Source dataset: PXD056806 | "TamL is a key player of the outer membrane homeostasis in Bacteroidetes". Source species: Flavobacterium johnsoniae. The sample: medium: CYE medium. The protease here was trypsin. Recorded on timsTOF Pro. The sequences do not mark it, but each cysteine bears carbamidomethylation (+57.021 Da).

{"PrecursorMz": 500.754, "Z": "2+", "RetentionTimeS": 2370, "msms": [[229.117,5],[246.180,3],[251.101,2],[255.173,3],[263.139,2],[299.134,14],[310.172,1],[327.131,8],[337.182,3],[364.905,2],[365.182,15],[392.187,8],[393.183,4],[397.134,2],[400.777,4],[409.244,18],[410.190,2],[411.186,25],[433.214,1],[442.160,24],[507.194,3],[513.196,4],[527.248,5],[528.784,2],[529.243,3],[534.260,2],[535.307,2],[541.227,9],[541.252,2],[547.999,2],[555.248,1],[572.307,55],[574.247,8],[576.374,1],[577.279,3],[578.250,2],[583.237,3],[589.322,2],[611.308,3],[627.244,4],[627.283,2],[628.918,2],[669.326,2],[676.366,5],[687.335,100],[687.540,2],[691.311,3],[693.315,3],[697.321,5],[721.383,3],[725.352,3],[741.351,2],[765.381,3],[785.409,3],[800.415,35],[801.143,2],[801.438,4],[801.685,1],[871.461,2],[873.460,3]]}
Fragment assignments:
mz,ion
246.18,y2 +VK
409.24,y3 +Y
572.31,y4 +Y
687.34,y5 +D
800.42,y6 +L
871.46,y7 +A
669.33,y5-H2O
411.19,b4-H2O
574.25,b5-H2O
229.12,internal LD
263.14,internal YV
327.13,internal YY
442.16,internal DYY
541.23,internal DYYV
555.25,internal LDYY
Potential peptides:
#1 EALDYYVK	very high, 99%
Modifications: none
Elemental formula: C47H69N9O15
Theoretical neutral mass: 999.4913 Da
Matched intensity: 67%
Bond coverage: 6 of 7
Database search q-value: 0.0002
Taxon: Flavobacterium johnsoniae
Observed mass: 999.493 Da
Stretches of unproven order: V7-K8